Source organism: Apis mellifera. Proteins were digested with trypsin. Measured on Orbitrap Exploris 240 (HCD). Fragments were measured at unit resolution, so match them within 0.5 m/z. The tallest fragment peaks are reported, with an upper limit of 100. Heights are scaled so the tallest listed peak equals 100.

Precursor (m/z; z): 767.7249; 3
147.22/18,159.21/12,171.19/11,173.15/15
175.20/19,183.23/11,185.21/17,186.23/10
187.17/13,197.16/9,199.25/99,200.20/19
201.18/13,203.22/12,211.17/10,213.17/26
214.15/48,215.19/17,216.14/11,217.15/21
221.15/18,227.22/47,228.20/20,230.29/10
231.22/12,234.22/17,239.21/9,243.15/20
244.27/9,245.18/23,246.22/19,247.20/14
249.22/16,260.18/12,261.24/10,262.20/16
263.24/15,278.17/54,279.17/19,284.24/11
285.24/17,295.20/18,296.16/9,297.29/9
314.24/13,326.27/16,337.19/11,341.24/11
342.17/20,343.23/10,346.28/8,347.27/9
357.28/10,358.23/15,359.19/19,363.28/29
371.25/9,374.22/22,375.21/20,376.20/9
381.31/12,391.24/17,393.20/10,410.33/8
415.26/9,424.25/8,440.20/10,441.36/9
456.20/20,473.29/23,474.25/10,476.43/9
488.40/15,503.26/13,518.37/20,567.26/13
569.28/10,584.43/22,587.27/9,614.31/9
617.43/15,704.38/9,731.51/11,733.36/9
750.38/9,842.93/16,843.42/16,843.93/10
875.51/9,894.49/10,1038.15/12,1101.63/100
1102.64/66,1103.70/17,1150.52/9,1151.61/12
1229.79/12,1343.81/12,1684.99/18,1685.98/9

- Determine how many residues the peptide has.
  Residue count: 20.

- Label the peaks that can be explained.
  175.20 (y1), 199.25 (a2), 227.22 (b2), 262.20 (y2), 357.28 (y3-H2O), 488.40 (y4), 617.43 (y5 or b6), 842.93 (y14²⁺ or b15²⁺), 875.51 (y7), 1038.15 (y18²⁺), 1101.63 (y9), 1102.64 (y9 M+1), 1229.79 (y10), 1343.81 (y11), 1684.99 (y14 or b15)

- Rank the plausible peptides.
  IIYGGLPDENKPEEEEILSR
How sure: 0.99

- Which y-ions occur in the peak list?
  y1, y2, y4, y7, y9, y10, y11 and y18.